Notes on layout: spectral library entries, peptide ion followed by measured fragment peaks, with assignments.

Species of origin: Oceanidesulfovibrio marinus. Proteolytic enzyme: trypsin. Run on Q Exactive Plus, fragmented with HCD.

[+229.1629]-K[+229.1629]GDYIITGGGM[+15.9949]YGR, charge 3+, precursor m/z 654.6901
136.076	30	Y immonium
158.092	23	y1-NH3
163.961	24	?
163.969	20	?
175.119	38	y1
176.159	18	?
198.076	42	?
216.121	24	?
230.170	134	whole tag
273.212	18	?
301.206	66	?
344.250	15	?
358.227	15	?
376.275	59	?
378.177	21	y3-NH3
379.739	34	?
380.241	483	b3^2
432.247	28	?
443.233	20	?
447.776	27	?
461.773	137	b4^2
504.317	118	?
517.815	20	?
518.315	227	b5^2
560.859	23	?
574.857	153	b6^2
592.280	27	y6-CH4SO
610.359	22	?
616.376	16	b7-H2O^2
618.402	17	?
622.408	31	?
625.381	48	b7^2
627.355	29	?
633.022	60	?
633.356	999	parent-CH4SO^3
633.849	22	?
646.858	28	?
648.684	32	parent-H2O^3
649.301	50	y7-CH4SO
710.913	49	b10^2
713.303	38	y7
719.451	16	?
750.352	91	y8-CH4SO
752.432	25	?
759.480	16	b3
784.430	22	b11^2
806.956	35	?
814.351	56	y8
863.436	46	y9-CH4SO
870.469	31	?
870.967	58	?
879.479	29	?
902.965	24	?
904.468	27	?
927.432	28	y9
935.451	29	?
1010.520	34	?
1035.626	15	b5
1081.558	23	?
1139.583	40	y11-CH4SO
1152.594	76	?
1153.594	90	?
1156.603	28	?
1203.581	23	y11
Est. probability: 99%

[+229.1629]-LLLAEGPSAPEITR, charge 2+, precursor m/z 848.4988
120.081	47	?
136.076	97	?
158.093	49	y1-NH3
159.091	62	?
175.119	345	y1
176.159	50	?
186.123	48	?
188.160	44	?
204.134	219	?
212.118	52	?
212.129	42	?
212.243	40	?
212.255	47	?
226.118	121	?
227.102	105	PE internal
230.170	751	whole tag
248.180	91	?
259.140	68	y2-NH3
276.166	44	y2
301.661	50	?
315.259	376	a1
319.161	90	?
340.186	54	PEI internal
343.254	999	b1
372.223	43	y3-NH3
376.275	99	?
389.250	213	y3
428.343	103	a2
456.338	997	b2
466.229	101	?
473.329	51	?
541.429	83	a3
569.422	601	b3
598.318	114	y5-NH3
615.345	195	y5
629.295	69	?
640.459	425	b4
672.414	69	?
686.381	49	y6
741.509	62	a5
769.502	573	b5
771.479	160	?
826.528	244	b6
826.982	41	?
828.424	45	?
839.493	126	parent-H2O^2
840.472	65	?
842.518	274	?
854.404	90	?
870.468	239	y8
927.488	568	y9
1010.610	55	b8
1056.534	300	y10
1063.641	59	b9-H2O
1067.632	72	?
1081.645	170	b9
1127.570	431	y11
1240.654	348	y12
1307.744	83	b11
1353.737	327	y13
1466.824	63	?
1521.849	56	?
1537.853	82	?
1538.861	295	?
Est. probability: 99%

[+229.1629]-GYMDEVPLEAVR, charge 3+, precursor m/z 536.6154
102.055	149	E immonium
104.053	39	M immonium
149.045	117	?
150.043	22	?
157.097	14	?
158.092	26	y1-NH3
167.055	165	?
168.054	21	?
175.119	154	y1
183.149	281	PL-CO internal
185.055	20	?
185.092	14	?
211.144	144	PL internal
221.084	24	?
223.063	42	?
224.064	15	?
230.170	38	whole tag
239.094	49	?
240.095	24	?
245.076	105	DE internal
245.113	19	?
247.074	15	MD internal
257.160	19	y2-NH3
274.186	24	y2
281.050	106	?
287.191	27	b1
299.061	642	?
306.144	30	?
314.170	18	LEA internal
328.197	14	y3-NH3
340.186	70	PLE internal
342.705	503	y6^2
344.975	55	?
345.223	139	y3
359.027	68	?
360.028	70	?
361.186	14	?
376.275	17	?
411.223	75	PLEA internal
415.036	121	?
416.036	214	?
422.259	24	a2
450.254	139	b2
456.256	16	y4-H2O
474.266	324	y4
482.295	13	?
504.107	52	?
510.290	20	PLEAV internal
553.299	23	a3
569.836	24	?
581.294	138	b3
587.350	254	y5
667.376	33	y6-NH3
684.403	999	y6
695.317	17	?
696.321	463	b4
775.368	20	?
783.471	19	y7
797.369	168	a5
824.360	21	?
825.364	772	b5
888.450	14	?
896.438	60	a6
924.432	107	b6
Est. probability: 99%

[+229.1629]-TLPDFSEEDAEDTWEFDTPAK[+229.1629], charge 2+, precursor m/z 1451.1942
161.238	37	?
161.247	26	?
161.294	50	?
161.303	36	?
161.349	36	?
161.358	27	?
173.149	40	?
175.156	28	?
176.159	28	?
188.159	22	?
230.170	301	whole tag
287.191	41	?
303.222	65	a1
313.206	23	?
331.217	361	b1
376.275	325	y1
400.275	44	?
416.307	127	a2
426.291	65	b2-H2O
444.301	577	b2
447.313	34	y2
543.363	18	?
544.365	775	y3
601.388	70	?
627.402	19	y4-H2O
644.410	24	?
645.413	999	y4
656.381	541	b4
742.429	22	y5-H2O
760.440	131	y5
803.450	85	b5
890.483	51	b6
907.509	190	y6
1019.527	73	b7
1036.552	118	y7
1148.568	54	b8
1222.628	62	y8
1263.595	227	b9
1286.090	20	y20^2
1323.679	166	y9
1334.633	32	b10
1420.683	27	y10-H2O
1429.175	46	?
1433.178	24	?
1438.699	57	y10
1442.185	133	parent-H2O^2
1442.688	263	parent-NH3^2
1463.674	58	b11
1567.752	22	y11
1578.701	158	b12
1638.788	103	y12
1679.740	39	b13
1753.803	36	y13
1865.833	22	b14
1882.853	29	y14
1994.866	55	b15
2098.928	26	y16
2141.928	21	b16
2245.998	52	y17
2256.968	146	b17
2341.007	18	?
2358.030	38	b18
2458.093	71	y19
2744.242	26	?
Est. probability: 99%

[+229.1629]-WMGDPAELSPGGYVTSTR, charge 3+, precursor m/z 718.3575
102.055	220	E immonium
110.071	58	?
120.081	138	?
136.076	68	Y immonium
155.081	85	PG internal
169.097	88	PA internal
175.119	138	y1
185.092	51	SP internal
197.128	49	?
201.123	113	LS internal
211.180	56	?
212.103	85	PGG internal
230.170	186	whole tag
243.134	53	EL internal
248.180	50	?
298.139	252	PAE internal
298.172	149	?
301.670	56	?
312.155	59	?
340.717	81	?
347.171	90	?
354.716	129	?
363.198	64	y3
375.166	82	PGGY internal
376.275	163	?
404.249	48	?
408.698	234	?
433.298	69	?
444.217	123	?
461.763	200	?
464.246	130	y4
469.240	428	y9^2
479.235	55	?
502.278	76	?
508.738	68	?
512.286	46	?
512.755	66	y10^2
526.285	177	?
545.368	62	?
547.289	64	b2
563.313	138	y5
595.341	74	?
607.878	60	?
629.340	107	?
659.405	46	?
707.356	57	?
708.426	69	?
726.377	51	y6
783.400	127	y7
806.424	45	?
840.421	240	y8
860.415	49	?
887.427	282	b6
891.510	77	?
937.473	999	y9
957.463	217	?
988.473	51	a7
1012.571	56	?
1016.470	567	b7
1024.505	254	y10
1051.555	55	?
1129.551	57	b8
1137.589	68	y11
1216.586	78	b9
Est. probability: 99%

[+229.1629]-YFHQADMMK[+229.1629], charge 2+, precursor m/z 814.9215
173.149	85	?
175.156	62	?
176.159	63	?
203.864	99	?
203.876	87	?
221.493	122	?
221.504	50	?
230.170	999	whole tag
248.180	39	?
301.672	43	?
330.233	180	?
358.228	899	?
358.253	58	?
365.238	72	a1
376.275	709	y1
393.233	220	b1
443.316	131	?
471.312	512	?
489.357	163	?
507.315	73	y2
512.306	44	a2
528.336	52	?
540.303	193	b2
545.270	53	y7^2
558.344	194	?
615.368	133	?
617.416	164	?
638.356	216	y3
677.360	102	b3
686.402	238	?
716.442	42	?
743.422	55	?
753.383	44	y4
758.424	39	?
759.456	41	?
769.438	42	?
775.881	118	?
787.450	543	?
793.474	141	?
805.422	105	b4
806.483	240	?
806.976	400	?
824.419	102	y5
843.513	619	?
944.559	189	?
952.479	114	y6
991.482	132	b6
1013.542	99	?
1015.599	44	?
1072.620	115	?
1089.538	79	y7
1141.604	136	?
1159.651	342	?
1236.602	71	y8
1254.696	115	?
1272.733	210	?
1400.800	75	?
1470.702	70	?
1471.665	53	?
1471.831	129	?
1472.848	263	?
1473.827	222	?
1474.680	73	?
1475.859	173	?
Est. probability: 99%